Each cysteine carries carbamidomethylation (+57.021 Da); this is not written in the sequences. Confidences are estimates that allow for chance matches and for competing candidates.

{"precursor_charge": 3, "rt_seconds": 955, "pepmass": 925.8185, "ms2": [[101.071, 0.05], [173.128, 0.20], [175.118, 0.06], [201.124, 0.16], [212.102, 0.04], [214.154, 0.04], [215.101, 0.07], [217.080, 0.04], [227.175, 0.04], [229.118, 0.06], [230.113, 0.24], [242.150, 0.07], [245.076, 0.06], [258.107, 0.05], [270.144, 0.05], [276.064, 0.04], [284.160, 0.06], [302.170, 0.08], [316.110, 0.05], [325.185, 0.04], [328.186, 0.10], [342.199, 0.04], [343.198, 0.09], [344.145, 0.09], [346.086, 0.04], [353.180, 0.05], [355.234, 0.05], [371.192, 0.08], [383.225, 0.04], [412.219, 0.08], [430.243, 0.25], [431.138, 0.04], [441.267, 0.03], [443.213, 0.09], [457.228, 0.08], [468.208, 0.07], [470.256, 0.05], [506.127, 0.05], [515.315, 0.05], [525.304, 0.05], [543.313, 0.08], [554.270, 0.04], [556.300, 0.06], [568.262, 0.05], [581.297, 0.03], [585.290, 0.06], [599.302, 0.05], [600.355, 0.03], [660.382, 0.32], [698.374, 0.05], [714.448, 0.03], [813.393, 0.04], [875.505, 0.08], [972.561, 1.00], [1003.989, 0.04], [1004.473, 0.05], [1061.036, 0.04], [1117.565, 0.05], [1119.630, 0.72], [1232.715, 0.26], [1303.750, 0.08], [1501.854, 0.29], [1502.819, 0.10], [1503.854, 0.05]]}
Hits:
1) SLTQLLLDDDCPTAIFPSKPFLQR | 99%
Molecular formula: C125H199N31O38S | Theoretical neutral mass: 2774.4313 Da | Error: +0.9 ppm | Backbone bonds with an ion: 12 of 23 | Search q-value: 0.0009 | Observed mass: 2774.434 Da | Residues whose order the peaks leave open: S1-L2, Q4-L5, D8-C11, P12-T13, S18-K19, P20-Q23
Peak annotations: 175.118: y1 | 660.382: y5 | 875.505: y7 | 972.561: y8 | 1119.630: y9 | 1232.715: y10 | 1303.750: y11 | 1501.854: y13 | 1003.989: y17^2+ | 201.124: b2 | 302.170: b3 | 543.313: b5 | 284.160: b3-H2O | 412.219: b4-H2O | 525.304: b5-H2O | 173.128: a2 | 515.315: a5 | 212.102: internal TQ-H2O | 214.154: internal QL-CO | 227.175: internal LL | 229.118: internal LD | 230.113: internal TQ | 242.150: internal QL | 270.144: internal PTA | 276.064: internal DC | 325.185: internal LTQ-H2O | 342.199: internal LLD | 343.198: internal LTQ | 344.145: internal LDD | 346.086: internal DDD | 355.234: internal QLL | 457.228: internal LLDD | 101.071: imm Q

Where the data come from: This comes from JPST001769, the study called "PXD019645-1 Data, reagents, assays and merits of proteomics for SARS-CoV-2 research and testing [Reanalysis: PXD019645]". Peptides were generated by digestion with trypsin. Instrument | Orbitrap Fusion Lumos.